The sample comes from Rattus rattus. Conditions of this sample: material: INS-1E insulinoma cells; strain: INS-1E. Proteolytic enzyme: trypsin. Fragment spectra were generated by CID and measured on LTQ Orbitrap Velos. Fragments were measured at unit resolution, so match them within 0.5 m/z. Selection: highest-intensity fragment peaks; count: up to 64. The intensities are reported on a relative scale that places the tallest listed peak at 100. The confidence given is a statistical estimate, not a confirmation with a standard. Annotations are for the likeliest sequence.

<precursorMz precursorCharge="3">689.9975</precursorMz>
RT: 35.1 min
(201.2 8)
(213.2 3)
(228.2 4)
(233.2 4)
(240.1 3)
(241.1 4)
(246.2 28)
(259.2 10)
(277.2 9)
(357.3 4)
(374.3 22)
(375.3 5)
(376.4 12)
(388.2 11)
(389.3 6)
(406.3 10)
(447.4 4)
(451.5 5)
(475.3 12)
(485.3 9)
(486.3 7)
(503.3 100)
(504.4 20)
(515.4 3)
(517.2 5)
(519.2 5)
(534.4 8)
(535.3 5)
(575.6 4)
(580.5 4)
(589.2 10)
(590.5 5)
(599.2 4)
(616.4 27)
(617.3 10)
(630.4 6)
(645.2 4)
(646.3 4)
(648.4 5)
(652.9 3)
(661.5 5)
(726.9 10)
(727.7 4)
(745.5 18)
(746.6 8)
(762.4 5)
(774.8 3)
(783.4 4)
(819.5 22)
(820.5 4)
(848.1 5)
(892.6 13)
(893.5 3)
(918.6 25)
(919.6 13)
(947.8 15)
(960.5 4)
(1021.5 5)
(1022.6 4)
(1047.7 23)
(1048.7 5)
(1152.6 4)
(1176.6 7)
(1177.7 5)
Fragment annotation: 228.2 -> y2-18; 246.2 -> y2; 357.3 -> y3-17; 374.3 -> y3; 375.3 -> y3 iso1; 376.4 -> b1; 475.3 -> b2; 485.3 -> y4-18; 503.3 -> y4; 504.4 -> y4 iso1; 589.2 -> b3 or b8^2+; 616.4 -> y5; 617.3 -> y5 iso1; 726.9 -> b10^2+; 745.5 -> y6; 746.6 -> y6 iso1; 819.5 -> b5; 820.5 -> b5 iso1; 848.1 -> b12^2+; 892.6 -> y7; 893.5 -> y7 iso1; 918.6 -> b6; 919.6 -> b6 iso1; 947.8 -> b14^2+; 1021.5 -> y8; 1022.6 -> y8 iso1; 1047.7 -> b7; 1048.7 -> b7 iso1; 1176.6 -> b8; 1177.7 -> b8 iso1
Leading candidate: [iTRAQ8plex]-AVNDDVEEM[Oxidation]EIEQAR (99%)
Modifications: an iTRAQ 8-plex tag on the N-terminus and oxidation on M9 | Molecular formula: C77[13C]7H138N23[15N]O34S | Calculated mass: 2066.9733 Da | Cleavages seen: 12 of 14 | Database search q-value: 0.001 | Source protein: Bromodomain adjacent to zinc finger domain protein 1A (Baz1a, F1M4U9) | Residues: 1028-1042 | Measured neutral mass: 2066.971 Da | Residues whose order the peaks leave open: N3-D5